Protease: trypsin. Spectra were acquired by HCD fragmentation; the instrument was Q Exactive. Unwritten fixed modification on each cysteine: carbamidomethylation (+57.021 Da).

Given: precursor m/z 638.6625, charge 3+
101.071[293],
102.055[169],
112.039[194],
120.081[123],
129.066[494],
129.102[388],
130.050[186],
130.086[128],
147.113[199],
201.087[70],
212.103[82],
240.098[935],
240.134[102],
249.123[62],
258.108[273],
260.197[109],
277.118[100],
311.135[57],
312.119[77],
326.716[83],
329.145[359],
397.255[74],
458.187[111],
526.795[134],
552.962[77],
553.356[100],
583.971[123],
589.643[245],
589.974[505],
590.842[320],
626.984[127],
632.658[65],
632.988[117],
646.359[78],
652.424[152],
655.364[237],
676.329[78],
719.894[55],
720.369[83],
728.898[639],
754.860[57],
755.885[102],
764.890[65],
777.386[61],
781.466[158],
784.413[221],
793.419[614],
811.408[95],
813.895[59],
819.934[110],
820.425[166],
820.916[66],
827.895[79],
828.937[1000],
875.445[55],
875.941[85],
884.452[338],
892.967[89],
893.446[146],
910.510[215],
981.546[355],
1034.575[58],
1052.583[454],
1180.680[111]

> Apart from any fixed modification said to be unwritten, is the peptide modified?
The answer is yes: acetylation on the N-terminus.

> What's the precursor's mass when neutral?
1912.966 Da [(m/z − 1.00728) × 3].

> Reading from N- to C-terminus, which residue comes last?
K = lysine.

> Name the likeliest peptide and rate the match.
  [Acetyl]-SQAEFEKAAEEVRHLK | 0.99

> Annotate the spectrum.
y1 +K at 147.113; y2 +L at 260.197; y3 +H at 397.255; y4 +R at 553.356; y5 +V at 652.424; y5++ at 326.716; y6 +E at 781.466; y7 +E at 910.510; y8 +A at 981.546; y9 +A at 1052.583; y9++ at 526.795; y10 +K at 1180.680; y10++ at 590.842; y11++ +E at 655.364; y12++ +F at 728.898; y13++ +E at 793.419; y14++ +A at 828.937; y14+++ at 552.962; y15++ +Q at 892.967; b1 +[Acetyl]-S at 130.050; b2 +Q at 258.108; b3 +A at 329.145; b4 +E at 458.187; b14++ at 827.895; y1-H2O at 129.102; y1-NH3 at 130.086; y9-H2O at 1034.575; y11-H2O++ at 646.359; y12-H2O++ at 719.894; y13-H2O++ at 784.413; y14-H2O++ at 819.934; y14-NH3++ at 820.425; b2-H2O at 240.098; b3-H2O at 311.135; b3-NH3 at 312.119; a1 at 102.055; precursor-H2O+++ at 632.658; precursor-NH3+++ at 632.988; internal AE at 201.087; internal EF-CO at 249.123; internal EF at 277.118; imm. Q at 101.071; imm. F at 120.081